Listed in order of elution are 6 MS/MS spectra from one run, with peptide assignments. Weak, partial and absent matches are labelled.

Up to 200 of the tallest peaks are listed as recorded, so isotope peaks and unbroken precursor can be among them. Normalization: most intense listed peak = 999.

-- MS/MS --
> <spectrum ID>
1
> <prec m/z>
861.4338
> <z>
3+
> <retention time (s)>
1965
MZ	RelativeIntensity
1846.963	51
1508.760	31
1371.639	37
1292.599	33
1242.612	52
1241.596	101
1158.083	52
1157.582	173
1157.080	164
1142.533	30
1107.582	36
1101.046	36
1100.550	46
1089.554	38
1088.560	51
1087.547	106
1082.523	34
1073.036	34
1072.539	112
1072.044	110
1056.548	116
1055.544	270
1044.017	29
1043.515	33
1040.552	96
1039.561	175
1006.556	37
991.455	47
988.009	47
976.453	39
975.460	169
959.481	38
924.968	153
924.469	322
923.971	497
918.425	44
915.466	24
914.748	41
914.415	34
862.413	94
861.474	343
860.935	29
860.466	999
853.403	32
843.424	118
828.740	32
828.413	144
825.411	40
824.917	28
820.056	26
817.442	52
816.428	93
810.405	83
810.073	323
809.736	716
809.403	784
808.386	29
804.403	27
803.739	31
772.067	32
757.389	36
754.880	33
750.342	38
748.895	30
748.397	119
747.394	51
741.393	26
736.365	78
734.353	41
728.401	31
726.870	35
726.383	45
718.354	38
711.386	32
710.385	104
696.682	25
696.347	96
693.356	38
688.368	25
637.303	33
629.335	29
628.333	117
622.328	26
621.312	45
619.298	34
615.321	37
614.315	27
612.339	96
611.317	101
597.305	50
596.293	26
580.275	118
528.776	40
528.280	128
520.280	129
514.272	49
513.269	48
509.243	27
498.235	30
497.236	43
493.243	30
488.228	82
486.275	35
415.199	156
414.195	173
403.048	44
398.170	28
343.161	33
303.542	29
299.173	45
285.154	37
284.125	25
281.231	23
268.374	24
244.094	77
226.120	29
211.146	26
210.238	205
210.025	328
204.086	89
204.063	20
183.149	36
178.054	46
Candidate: VGP(+15.99)P(+15.99)GPAGAP(+15.99)GPAGPLGEP(+15.99)GKEGP(+15.99)P(+15.99)GLR
Reliability: 0.35
Explained peaks: y26+++ = 809.40; y26+++ M+1 = 809.74; y19++ = 923.97; y26+++ M+2 = 810.07; y19++ M+1 = 924.47; y10 = 1055.54; y25++ M+1 = 1157.58; y25++ = 1157.08; y19++ M+2 = 924.97; y27+++ = 828.41; y10++ = 528.28; y6 = 628.33; y10 M+1 = 1056.55; y23++ M+1 = 1072.54; y23++ = 1072.04; y6-NH3 = 611.32; y12 = 1241.60; y26+++ M+3 = 810.41; b9 = 736.37; y25++ M+2 = 1158.08; y19 = 1846.96; y21++ = 988.01; y24++ = 1100.55; y12++ = 621.31; y14++ = 726.38; P(+15.99)GK internal = 299.17; b9-H2O = 718.35; y20++ = 959.48; y24++ M+1 = 1101.05; y7 = 757.39; y23++ M+2 = 1073.04; y15++ = 754.88; y27+++ M+1 = 828.74; y15 = 1508.76; P(+15.99)GPAGP internal = 493.24; y6 M+1 = 629.34; GPA internal = 226.12; GP(+15.99)P(+15.99) internal = 284.13; y19-NH3++ = 915.47

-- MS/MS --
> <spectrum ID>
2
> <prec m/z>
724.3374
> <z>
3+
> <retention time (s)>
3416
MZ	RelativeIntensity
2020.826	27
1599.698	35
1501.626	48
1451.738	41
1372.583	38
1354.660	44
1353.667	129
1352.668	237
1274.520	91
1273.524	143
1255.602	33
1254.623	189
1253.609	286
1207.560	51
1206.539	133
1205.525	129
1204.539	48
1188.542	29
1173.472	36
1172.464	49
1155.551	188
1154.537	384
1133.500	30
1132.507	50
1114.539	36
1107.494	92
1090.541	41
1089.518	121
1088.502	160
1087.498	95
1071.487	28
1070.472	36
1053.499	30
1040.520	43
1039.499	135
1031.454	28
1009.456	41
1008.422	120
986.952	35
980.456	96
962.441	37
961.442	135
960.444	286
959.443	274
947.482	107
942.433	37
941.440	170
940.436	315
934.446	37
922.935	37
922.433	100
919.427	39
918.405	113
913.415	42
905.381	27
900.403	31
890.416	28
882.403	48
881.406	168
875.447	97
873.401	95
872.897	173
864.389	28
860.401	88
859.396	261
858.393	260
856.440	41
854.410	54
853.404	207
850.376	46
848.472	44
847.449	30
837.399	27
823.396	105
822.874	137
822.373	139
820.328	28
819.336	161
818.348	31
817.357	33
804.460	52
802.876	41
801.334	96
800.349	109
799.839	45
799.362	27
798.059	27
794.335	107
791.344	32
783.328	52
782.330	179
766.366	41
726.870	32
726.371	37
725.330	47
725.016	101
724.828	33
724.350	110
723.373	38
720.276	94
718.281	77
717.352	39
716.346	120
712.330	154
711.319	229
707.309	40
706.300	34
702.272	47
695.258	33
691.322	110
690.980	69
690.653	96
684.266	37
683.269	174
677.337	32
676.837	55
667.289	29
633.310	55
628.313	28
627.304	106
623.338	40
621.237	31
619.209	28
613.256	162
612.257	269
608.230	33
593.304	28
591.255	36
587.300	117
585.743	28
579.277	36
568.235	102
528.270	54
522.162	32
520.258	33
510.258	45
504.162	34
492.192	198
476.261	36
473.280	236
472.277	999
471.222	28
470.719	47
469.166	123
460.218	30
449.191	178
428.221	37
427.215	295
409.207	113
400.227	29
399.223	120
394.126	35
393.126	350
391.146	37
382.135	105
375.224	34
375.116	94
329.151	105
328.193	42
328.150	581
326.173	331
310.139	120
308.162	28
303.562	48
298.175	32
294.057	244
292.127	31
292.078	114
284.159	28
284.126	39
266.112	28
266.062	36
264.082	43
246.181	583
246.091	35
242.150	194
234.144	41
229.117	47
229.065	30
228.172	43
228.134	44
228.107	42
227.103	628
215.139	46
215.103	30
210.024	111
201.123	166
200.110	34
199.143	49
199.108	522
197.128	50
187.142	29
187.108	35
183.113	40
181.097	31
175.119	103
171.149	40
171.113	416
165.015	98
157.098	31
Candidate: unknown

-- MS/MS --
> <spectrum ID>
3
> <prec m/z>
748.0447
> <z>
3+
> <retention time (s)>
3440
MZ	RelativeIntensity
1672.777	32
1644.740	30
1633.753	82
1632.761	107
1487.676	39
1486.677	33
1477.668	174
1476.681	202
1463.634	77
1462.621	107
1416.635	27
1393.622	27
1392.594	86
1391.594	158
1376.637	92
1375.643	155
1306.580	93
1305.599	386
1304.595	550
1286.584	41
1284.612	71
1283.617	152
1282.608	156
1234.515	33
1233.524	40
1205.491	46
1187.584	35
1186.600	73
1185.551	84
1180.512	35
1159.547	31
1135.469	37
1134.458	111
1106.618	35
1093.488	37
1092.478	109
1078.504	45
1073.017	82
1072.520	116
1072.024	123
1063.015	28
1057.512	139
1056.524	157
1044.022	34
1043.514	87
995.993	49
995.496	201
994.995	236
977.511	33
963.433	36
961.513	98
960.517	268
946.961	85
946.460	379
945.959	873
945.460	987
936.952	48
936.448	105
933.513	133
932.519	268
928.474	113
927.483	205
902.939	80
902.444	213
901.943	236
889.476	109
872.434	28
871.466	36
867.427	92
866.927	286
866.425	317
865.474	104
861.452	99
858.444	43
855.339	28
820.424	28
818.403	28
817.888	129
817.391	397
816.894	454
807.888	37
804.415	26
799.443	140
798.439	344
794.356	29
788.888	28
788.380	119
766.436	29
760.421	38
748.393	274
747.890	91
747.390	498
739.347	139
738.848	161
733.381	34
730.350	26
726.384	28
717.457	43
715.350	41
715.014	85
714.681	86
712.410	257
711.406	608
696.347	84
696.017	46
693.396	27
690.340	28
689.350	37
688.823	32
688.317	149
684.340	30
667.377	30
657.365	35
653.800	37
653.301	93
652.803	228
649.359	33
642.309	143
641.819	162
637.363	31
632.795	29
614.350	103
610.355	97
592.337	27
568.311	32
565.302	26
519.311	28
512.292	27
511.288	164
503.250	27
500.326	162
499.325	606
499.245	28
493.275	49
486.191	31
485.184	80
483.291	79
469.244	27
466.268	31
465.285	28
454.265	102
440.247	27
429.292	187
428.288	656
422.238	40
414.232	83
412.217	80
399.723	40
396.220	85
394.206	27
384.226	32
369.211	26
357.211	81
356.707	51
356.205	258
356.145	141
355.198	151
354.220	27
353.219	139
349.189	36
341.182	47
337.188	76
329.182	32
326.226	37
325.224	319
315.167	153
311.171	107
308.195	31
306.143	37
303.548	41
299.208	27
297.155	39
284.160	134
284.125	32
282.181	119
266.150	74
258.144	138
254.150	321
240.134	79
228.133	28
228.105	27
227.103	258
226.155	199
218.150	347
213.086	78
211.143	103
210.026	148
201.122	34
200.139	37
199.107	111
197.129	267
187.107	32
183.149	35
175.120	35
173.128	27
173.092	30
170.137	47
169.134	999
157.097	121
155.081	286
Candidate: unknown

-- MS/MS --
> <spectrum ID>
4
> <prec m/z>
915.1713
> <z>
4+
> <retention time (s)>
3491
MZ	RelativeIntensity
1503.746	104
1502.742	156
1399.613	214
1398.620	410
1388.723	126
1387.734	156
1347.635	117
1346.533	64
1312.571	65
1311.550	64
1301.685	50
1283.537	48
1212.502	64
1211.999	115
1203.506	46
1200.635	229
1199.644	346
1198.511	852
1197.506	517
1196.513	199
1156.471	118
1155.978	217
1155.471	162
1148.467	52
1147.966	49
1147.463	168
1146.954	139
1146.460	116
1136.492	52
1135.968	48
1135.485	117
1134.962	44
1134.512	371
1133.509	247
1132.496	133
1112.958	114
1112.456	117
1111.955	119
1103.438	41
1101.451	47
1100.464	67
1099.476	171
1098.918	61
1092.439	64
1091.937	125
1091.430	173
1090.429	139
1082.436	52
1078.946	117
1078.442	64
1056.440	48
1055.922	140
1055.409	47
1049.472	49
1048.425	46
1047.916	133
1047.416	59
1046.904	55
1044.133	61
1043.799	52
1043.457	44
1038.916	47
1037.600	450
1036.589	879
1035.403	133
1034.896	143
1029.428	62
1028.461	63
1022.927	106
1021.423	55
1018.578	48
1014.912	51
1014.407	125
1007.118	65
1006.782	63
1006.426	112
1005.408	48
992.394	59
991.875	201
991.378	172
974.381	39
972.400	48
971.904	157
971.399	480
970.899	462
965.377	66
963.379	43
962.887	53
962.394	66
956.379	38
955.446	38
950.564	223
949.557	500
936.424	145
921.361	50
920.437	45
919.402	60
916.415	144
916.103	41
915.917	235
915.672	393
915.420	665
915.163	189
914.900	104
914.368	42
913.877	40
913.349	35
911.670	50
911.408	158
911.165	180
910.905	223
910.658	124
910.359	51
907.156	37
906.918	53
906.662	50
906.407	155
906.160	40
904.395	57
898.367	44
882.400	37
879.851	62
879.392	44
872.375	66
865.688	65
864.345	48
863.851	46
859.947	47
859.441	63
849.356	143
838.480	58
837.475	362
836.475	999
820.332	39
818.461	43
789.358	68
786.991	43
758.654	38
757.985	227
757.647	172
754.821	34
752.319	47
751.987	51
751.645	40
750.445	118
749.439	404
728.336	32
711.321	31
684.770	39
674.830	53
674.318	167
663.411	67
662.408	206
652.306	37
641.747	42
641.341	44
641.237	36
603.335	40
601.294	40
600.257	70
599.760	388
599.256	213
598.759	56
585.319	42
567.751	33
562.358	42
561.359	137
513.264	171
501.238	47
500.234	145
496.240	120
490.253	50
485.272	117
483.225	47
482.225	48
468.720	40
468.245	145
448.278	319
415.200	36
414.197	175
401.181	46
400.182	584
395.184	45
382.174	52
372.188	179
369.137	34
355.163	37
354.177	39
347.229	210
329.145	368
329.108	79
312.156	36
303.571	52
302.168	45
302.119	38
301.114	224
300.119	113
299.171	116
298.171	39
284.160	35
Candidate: VDNALQSGNSQESVTEQDSKDSTYSLSSTLTLSK + a potassium ion in place of a proton (+37.956 Da) (site open)
Reliability: 0.40
Explained peaks: y8 = 836.48; y10 = 1036.59; b4 = 400.18; y9 = 949.56; y10 M+1 = 1037.60; y7 = 749.44; b3 = 329.15; y8 M+1 = 837.48; y11 = 1199.64; y4 = 448.28; DNA internal = 301.11; precursor-NH3++++ = 910.91; y9 M+1 = 950.56; y3 = 347.23; y6 = 662.41; a4 = 372.19; DNAL internal = 414.20; b5 = 513.26; y14 = 1502.74; y13 = 1387.73; y5 = 561.36; precursor-H2O++++ = 910.66; b5-NH3 = 496.24; y7 M+1 = 750.45; a5 = 485.27; b20++ M+1 = 1078.95; NAL internal = 299.17; y14 M+1 = 1503.75; y6 M+1 = 663.41; b25-NH3++ = 1346.53; b20++ = 1078.44; b24++ = 1311.55; y16++ = 859.44; y8 M+2 = 838.48; b4-H2O = 382.17; y10-H2O = 1018.58; b21++ = 1135.97; y16++ M+1 = 859.95; STL internal = 302.17; y25+++ = 920.44; y8-H2O = 818.46; y5 M+1 = 562.36; DNA internal M+1 = 302.12; b9-NH3 = 882.40; DNAL internal M+1 = 415.20; STL-H2O internal = 284.16; b7-NH3 = 711.32

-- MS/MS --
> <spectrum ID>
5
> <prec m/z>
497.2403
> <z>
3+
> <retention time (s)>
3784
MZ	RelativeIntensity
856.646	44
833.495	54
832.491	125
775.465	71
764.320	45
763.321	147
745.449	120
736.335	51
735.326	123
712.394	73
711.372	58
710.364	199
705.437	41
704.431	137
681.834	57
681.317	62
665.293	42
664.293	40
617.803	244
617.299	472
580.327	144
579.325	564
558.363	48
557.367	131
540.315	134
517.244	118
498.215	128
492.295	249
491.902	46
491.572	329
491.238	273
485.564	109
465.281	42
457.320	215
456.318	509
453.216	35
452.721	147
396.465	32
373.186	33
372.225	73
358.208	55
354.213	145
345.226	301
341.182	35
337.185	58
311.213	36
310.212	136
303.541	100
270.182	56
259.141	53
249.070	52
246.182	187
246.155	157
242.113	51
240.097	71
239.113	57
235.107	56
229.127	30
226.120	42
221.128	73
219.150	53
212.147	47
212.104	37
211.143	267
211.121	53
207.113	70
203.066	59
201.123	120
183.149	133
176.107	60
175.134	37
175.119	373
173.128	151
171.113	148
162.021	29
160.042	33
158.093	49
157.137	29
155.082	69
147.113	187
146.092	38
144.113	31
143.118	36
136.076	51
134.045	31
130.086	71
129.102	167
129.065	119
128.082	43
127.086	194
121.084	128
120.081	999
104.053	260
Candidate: QQSLETAMSFVAR with a sodium ion in place of a proton (+21.982 Da); the site is not settled
Reliability: 0.90
Explained peaks: Imm-F = 120.08; y5 = 579.33; y11++ = 617.30; y1 = 175.12; precursor-NH3+++ = 491.57; y3 = 345.23; precursor-H2O+++ = 491.24; Imm-M = 104.05; y4 = 492.30; y11++ M+1 = 617.80; y6 = 710.36; y2 = 246.16; SL-CO internal = 173.13; VA internal = 171.11; b7-NH3 = 763.32; y5 M+1 = 580.33; Imm-F M+1 = 121.08; SL internal = 201.12; y9++ = 517.24; b2-NH3 = 240.10; SF-CO internal = 207.11; y12++ = 681.32; y6 M+1 = 711.37; b2-H2O = 239.11; SF internal = 235.11; y1-NH3 = 158.09; precursor-NH3+++ M+1 = 491.90; b7-NH3 M+1 = 764.32; VA-CO internal = 143.12; a2 = 229.13

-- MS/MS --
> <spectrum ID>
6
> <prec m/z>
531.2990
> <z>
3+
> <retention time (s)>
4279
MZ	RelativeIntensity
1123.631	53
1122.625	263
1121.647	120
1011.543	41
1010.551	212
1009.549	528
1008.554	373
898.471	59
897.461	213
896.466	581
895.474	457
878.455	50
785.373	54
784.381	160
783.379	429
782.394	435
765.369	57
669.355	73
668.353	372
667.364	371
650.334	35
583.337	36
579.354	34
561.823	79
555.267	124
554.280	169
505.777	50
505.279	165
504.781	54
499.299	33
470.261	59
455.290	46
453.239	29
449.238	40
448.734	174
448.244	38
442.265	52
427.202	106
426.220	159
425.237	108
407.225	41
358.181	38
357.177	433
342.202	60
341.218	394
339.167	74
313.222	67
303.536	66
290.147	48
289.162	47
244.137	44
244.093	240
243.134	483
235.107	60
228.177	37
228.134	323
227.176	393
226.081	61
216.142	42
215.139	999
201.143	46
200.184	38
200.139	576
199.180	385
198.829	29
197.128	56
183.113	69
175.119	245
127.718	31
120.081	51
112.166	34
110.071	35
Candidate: LENLLLLDLQ(+0.98)HNR
Reliability: 0.45
Other possibilities: LENLLLLDLQHN(+0.98)R (confidence 0.25)
The peaks do not settle the modification site.
Explained peaks (best match): a2 = 215.14; y7 = 896.47; NL-CO internal = 200.14; y8 = 1009.55; b2 = 243.13; b3 = 357.18; y6 = 783.38; NLL internal = 341.22; LL internal = 227.18; LL-CO internal = 199.18; y5 = 668.35; NL internal = 228.13; y9 = 1122.63; y1 = 175.12; EN internal = 244.09; y8 M+1 = 1010.55; y7++ = 448.73; y8++ = 505.28; y6 M+1 = 784.38; y3 = 426.22; y4 = 555.27; y9++ = 561.82; b3-H2O = 339.17; y5 M+1 = 669.36; EN-H2O internal = 226.08; LLD internal = 342.20; b4 = 470.26; y6-H2O = 765.37; y9 M+1 = 1123.63; a4 = 442.27; y8++ M+1 = 505.78; y7-H2O = 878.46; y2 = 289.16; LLLD internal = 455.29; NL-CO internal M+1 = 201.14; b2 M+1 = 244.14; a2 M+1 = 216.14; y7++ M+1 = 449.24; b3 M+1 = 358.18; LL-CO internal M+1 = 200.18; LL internal M+1 = 228.18; b5 = 583.34; Imm-H = 110.07; b4-NH3 = 453.24

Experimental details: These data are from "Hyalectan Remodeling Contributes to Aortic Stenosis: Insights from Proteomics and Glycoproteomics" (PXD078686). The sample material stems from Homo sapiens. Human aortic valve leaflets from heart transplant donors (controls) and from patients with calcific aortic valve disease, the latter split into noncalcified and calcified regions, were profiled by extracellular matrix proteomics to study hyalectan remodelling. This dataset holds the guanidine hydrochloride (core matrisome) extracts. Experimental condition: material: aortic valve leaflet; extract: 4 M guanidine hydrochloride extract (core matrisome), deglycosylated. The proteins were cleaved with trypsin. Fragmentation by HCD; spectra measured on Q Exactive HF.